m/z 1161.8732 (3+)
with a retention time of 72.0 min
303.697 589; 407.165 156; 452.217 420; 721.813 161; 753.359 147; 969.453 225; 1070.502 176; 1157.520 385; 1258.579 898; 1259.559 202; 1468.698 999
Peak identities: y4+ at 452.217, y9+ at 969.453, y10+ +T at 1070.502, y11+ +S at 1157.520, y12+ +T at 1258.579, y14+ +PI at 1468.698
Likeliest peptide: NNGQDSTIQLQQTQEQSDPITSTSETTVSSMK
Match probability: 0.60
Measured neutral mass: 3482.598 Da

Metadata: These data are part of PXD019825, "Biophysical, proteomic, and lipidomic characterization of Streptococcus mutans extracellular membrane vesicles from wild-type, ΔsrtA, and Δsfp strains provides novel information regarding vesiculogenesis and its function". Sample source (organism): Streptococcus mutans serotype C. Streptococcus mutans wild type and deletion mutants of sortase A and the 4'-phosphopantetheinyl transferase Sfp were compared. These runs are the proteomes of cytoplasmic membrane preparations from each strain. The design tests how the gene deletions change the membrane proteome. Conditions of this sample: material: cytoplasmic membrane; medium: Terleckyj defined medium; genotype: srtA deletion. Digested with trypsin. Run on Q Exactive HF.